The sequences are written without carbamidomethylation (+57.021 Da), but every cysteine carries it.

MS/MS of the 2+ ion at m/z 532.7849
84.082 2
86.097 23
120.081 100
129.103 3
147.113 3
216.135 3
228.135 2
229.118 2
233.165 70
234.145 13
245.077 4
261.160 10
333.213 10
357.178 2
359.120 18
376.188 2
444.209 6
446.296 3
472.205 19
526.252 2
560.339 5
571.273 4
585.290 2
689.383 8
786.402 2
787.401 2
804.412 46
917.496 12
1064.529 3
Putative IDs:
  FLDENLVSK (confident)
Mods: none; Formula: C48H77N11O16; Theoretical neutral mass: 1063.5550 Da; Precursor mass error: +0.3 ppm; Backbone bonds with an ion: 8 of 8; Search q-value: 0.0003; Protein: Biotin carboxylase (SMACR_09567, A0A8S8ZG96); Location: 880-888; Taxon: Sordaria macrospora; Neutral mass: 1063.555 Da; Residues whose order the peaks leave open: none
Identified fragments:
84.082  immonium K-NH3
86.097  immonium L/I
120.081  immonium F
129.103  y1-H2O
147.113  y1
216.135  y2-H2O
228.135  int(NL)
229.118  int(LD)
233.165  a2
234.145  y2
245.077  int(DE)
261.160  b2
333.213  y3
357.178  int(ENL)
359.120  int(DEN)
376.188  b3
446.296  y4
472.205  int(LDEN)
560.339  y5
689.383  y6
786.402  y7-H2O
804.412  y7
917.496  y8

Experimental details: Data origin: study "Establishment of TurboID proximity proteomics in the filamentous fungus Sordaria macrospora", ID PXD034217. The sample originates from Sordaria macrospora. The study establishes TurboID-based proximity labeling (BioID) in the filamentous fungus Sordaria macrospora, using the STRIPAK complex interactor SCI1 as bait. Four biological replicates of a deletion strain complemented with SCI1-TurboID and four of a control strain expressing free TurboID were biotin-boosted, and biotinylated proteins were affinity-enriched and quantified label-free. Recorded for this sample: material: mycelium; medium: Sordaria Westergaard's medium with 50 nM biotin and 40 mg/L arginine; time: 4 days growth; treatment: biotin boost 10 µM, 30 min; extract: biotin affinity purification (Strep-Tactin). Proteolytic enzyme: trypsin. The peptides were measured on Q Exactive HF. The peak lists were processed by MaxQuant, which moves fragments of known charge to their 1+ m/z.